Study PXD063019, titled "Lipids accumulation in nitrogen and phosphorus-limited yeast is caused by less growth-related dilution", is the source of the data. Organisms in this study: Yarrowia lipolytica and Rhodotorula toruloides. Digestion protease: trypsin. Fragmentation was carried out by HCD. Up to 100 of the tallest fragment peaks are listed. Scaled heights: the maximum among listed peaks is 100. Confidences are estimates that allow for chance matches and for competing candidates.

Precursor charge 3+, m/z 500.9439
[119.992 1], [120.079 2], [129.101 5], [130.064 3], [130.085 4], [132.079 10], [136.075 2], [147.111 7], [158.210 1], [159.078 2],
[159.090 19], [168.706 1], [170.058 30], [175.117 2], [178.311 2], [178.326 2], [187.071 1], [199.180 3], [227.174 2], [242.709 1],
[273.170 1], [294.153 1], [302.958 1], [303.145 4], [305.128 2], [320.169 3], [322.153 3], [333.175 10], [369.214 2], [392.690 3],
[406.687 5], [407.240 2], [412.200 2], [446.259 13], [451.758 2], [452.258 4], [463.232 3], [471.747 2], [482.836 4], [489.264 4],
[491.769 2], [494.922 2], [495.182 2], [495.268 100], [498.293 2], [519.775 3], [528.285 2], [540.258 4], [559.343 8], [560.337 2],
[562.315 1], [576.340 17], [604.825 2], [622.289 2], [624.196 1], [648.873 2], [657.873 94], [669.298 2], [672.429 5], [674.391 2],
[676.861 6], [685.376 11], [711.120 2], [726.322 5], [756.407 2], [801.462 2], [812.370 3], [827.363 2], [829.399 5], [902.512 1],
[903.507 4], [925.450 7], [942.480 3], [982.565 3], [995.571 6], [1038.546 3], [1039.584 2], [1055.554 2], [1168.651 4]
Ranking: {"WYRPPELLLGEK": 0.99}
Error: -2.5 ppm | Share of listed intensity explained: 71%
Assignments: 129.101 = y1-H2O; 130.085 = y1-NH3; 136.075 = imm(Y); 147.111 = y1; 159.078 = int(GE-CO); 159.090 = imm(W); 187.071 = int(GE); 199.180 = int(LL-CO); 227.174 = int(LL); 320.169 = int(YR); 322.153 = a2; 333.175 = y3; 406.687 = b6-NH3++; 446.259 = y4; 463.232 = b7-NH3++; 471.747 = b7++; 495.268 = precursor-NH3+++; 498.293 = y9++; 519.775 = b8-NH3++; 528.285 = b8++; 559.343 = y5; 576.340 = y10++; 604.825 = b10-NH3++; 648.873 = y11-H2O++; 657.873 = y11++; 672.429 = y6; 801.462 = y7; 812.370 = b6-NH3; 829.399 = b6; 925.450 = b7-NH3; 942.480 = b7; 995.571 = y9; 1038.546 = b8-NH3; 1055.554 = b8; 1168.651 = b9